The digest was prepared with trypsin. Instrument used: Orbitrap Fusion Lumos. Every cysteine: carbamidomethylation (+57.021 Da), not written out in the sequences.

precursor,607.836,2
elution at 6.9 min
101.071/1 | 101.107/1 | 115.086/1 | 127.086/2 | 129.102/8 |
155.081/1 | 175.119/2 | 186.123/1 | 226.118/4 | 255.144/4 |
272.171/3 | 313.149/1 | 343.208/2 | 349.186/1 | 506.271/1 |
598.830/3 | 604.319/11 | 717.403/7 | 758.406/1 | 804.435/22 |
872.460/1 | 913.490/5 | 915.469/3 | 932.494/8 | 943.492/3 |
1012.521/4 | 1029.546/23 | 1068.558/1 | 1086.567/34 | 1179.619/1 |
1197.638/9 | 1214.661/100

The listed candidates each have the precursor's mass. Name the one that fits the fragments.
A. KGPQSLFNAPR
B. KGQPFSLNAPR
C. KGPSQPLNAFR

KGPQSLFNAPR, candidate A.

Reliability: 0.99
Assignments:
101.07	Imm-Q
101.11	a1
127.09	internal GP-28
155.08	internal GP
175.12	y1
186.12	b2
226.12	internal PQ
255.14	y2-17
272.17	y2
313.15	internal PQS
343.21	y3
506.27	y9-18^2
598.83	precursor-18^2
604.32	y5
717.40	y6
804.44	y7
872.46	b8
915.47	y8-17
932.49	y8
943.49	b9
1012.52	y9-17
1029.55	y9
1068.56	y10-18
1086.57	y10
1214.66	precursor